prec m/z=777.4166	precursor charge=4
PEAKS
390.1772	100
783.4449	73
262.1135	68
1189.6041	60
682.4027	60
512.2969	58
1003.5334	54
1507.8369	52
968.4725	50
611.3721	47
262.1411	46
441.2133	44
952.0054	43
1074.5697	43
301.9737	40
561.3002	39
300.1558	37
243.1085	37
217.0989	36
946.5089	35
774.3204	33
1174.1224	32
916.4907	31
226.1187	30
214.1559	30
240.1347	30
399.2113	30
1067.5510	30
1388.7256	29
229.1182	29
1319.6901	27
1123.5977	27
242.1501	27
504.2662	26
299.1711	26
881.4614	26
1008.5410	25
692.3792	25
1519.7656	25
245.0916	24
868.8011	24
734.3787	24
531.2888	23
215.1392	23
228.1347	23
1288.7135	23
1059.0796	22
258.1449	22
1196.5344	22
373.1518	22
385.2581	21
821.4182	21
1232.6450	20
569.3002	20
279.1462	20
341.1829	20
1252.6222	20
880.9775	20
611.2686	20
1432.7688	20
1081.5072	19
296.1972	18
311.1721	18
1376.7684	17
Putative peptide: FNQIGSLTETLAAIKMAKDAGYTAVISHR, 0.99
Modifications: none | Elemental formula: C137H224N38O42S | Monoisotopic mass: 3105.6281 Da | Error: +3.0 ppm | Explained intensity: 56% | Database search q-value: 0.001 | Observed mass: 3105.637 Da | Order not fixed by the main ion series: F1-N2, G5-L7, I14-K15, A17-K18, S27-R29
Peaks accounted for: b3 (390.1772); y7 (783.4449); b2 (262.1135); y11 (1189.6041); y6 (682.4027); y4 (512.2969); y9 (1003.5334); y5 (611.3721); y18^2 (952.0054); y10 (1074.5697); NQ internal (243.1085); y8 (946.5089); y22^2 (1174.1224); y17^2 (916.4907); QI-CO internal (214.1559); IGS-H2O internal (240.1347); y3 (399.2113); y13 (1388.7256); y21^2 (1123.5977); QI internal (242.1501); QIG internal (299.1711); y19^2 (1008.5410); y14 (1519.7656); b2-NH3 (245.0916); y25^3 (868.8011); LT internal (215.1392); y6^3 (228.1347); y20^2 (1059.0796); IGS internal (258.1449); b3-NH3 (373.1518); y16^2 (880.9775)

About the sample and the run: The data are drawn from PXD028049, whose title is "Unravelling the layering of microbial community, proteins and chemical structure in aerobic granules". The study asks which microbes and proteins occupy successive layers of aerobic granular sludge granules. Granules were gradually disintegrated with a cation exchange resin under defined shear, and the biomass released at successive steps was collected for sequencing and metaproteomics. Digestion enzyme: trypsin. Measurements were performed with Q Exactive HF as the instrument.